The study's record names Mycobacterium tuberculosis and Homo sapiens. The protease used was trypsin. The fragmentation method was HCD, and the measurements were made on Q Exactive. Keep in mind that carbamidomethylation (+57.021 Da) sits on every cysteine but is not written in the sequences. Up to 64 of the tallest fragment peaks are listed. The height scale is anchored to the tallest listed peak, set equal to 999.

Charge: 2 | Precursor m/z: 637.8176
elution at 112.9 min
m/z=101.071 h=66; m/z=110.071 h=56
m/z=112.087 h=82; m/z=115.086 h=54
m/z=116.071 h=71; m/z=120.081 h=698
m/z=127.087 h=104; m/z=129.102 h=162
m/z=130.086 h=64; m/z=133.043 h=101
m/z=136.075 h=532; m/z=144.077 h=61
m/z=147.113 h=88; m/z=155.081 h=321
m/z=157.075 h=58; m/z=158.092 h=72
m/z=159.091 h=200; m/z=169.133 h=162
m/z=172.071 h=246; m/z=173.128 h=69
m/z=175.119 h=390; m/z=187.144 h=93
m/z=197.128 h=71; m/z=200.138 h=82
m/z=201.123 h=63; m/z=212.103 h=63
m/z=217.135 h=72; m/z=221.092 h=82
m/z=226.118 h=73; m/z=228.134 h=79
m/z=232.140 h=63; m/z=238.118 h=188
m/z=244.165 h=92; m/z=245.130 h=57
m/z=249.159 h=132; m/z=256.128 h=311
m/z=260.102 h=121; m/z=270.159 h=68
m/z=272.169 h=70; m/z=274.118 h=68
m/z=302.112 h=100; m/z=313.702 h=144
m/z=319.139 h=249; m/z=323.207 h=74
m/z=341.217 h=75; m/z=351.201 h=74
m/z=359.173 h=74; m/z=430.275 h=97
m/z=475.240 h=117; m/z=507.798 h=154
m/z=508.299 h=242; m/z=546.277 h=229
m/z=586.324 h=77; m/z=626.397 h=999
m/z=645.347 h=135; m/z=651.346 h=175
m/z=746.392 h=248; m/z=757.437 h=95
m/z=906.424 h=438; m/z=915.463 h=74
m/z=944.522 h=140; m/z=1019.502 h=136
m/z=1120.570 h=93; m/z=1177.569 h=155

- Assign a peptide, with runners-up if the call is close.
  PGTLCTVAGWGR (0.99)

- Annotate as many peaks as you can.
  175.119 [y1]; 232.140 [y2]; 475.240 [y4]; 546.277 [y5]; 645.347 [y6]; 746.392 [y7]; 906.424 [y8]; 1019.502 [y9]; 1177.569 [y11]; 155.081 [b2]; 256.128 [b3]; 158.092 [y1-NH3]; 238.118 [b3-H2O]; 351.201 [b4-H2O]; 127.087 [a2]; 228.134 [a3]; 112.087 [immonium R-NH3]; 133.043 [immonium C(cam)]; 159.091 [immonium W]

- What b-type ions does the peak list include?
  b2 and b3.

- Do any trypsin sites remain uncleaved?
  It has none.

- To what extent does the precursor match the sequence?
  A theoretical m/z of 637.8191 puts the error at -2.4 ppm.